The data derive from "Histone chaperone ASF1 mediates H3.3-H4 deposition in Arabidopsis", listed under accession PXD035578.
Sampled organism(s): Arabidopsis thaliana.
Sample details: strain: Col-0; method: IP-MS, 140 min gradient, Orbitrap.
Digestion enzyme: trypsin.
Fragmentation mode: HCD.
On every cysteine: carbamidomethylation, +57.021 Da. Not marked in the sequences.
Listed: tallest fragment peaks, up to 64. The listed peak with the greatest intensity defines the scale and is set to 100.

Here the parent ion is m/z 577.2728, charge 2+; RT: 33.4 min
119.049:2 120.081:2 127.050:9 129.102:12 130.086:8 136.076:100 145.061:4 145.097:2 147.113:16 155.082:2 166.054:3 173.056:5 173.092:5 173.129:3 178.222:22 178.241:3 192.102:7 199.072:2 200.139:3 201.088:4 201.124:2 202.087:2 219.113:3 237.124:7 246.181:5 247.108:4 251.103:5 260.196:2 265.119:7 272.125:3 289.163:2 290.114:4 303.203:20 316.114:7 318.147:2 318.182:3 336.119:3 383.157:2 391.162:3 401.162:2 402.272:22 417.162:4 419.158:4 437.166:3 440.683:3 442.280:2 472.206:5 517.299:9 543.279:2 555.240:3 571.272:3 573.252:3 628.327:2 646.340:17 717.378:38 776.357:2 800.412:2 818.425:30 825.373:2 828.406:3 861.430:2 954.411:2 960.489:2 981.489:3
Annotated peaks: 147.113: y1+ +K, 246.181: y2+ +V, 303.203: y3+ +G, 402.272: y4+ +V, 517.299: y5+ +D, 646.340: y6+ +E, 717.378: y7+ +A, 818.425: y8+ +T, 981.489: y9+ +Y, 173.056: b2+ +GD, 336.119: b3+ +Y, 437.166: b4+ +T, 129.102: y1-H2O+, 130.086: y1-NH3+, 628.327: y6-H2O+, 800.412: y8-H2O+, 419.158: b4-H2O+, 145.061: a2+, 145.097: internal-TA-CO, 155.082: internal-TA-H2O, 173.092: internal-TA, 201.088: internal-AE, 237.124: internal-YT-CO, 247.108: internal-YT-H2O, 265.119: internal-YT, 272.125: internal-DVG, 316.114: internal-AED, 417.162: internal-TAED, 136.076: immonium Y
Leading candidate: GDYTAEDVGVK
Est. probability: 0.99
Competing matches: none close
Theoretical neutral mass: 1152.5299 Da
Precursor mass error: +1.0 ppm
Matched intensity: 74%
Cleavages seen: 9 of 10
Precursor neutral mass: 1152.531 Da